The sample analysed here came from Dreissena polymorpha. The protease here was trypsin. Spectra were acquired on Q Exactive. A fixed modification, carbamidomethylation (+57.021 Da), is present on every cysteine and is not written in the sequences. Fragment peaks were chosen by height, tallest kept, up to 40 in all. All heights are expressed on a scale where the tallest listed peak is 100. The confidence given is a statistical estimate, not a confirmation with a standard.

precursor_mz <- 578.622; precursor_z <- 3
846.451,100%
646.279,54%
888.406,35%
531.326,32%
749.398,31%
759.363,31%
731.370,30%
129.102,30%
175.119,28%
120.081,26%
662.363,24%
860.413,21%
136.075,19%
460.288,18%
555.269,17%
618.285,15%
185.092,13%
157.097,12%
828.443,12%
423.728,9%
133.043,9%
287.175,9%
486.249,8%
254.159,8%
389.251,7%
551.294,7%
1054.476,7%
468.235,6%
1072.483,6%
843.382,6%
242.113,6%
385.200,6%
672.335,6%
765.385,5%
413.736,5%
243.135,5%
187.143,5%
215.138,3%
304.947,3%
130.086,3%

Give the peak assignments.
133.043 [C(cam) immonium] | 157.097 [PS-CO internal] | 175.119 [y1] | 185.092 [PS internal] | 187.143 [LT-CO internal] | 215.138 [LT internal] | 243.135 [IE internal] | 254.159 [b2] | 385.200 [b3] | 389.251 [y3] | 423.728 [y8(2+)] | 460.288 [y4] | 468.235 [b4-H2O] | 486.249 [b4] | 531.326 [y5] | 618.285 [a5] | 646.279 [b5] | 662.363 [y6] | 731.370 [a6] | 749.398 [y7] | 759.363 [b6] | 828.443 [y8-H2O] | 846.451 [y8] | 860.413 [a7] | 888.406 [b7] | 1054.476 [b9-H2O] | 1072.483 [b9]

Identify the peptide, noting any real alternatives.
{"RPMTCIEPSMAALTR": "99%"}

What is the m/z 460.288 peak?
The peak at m/z 460.288 is the ion y4, which here means the last 4 residues (ALTR), charge 1+.

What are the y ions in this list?
y1, y3, y4, y5, y6, y7 and y8.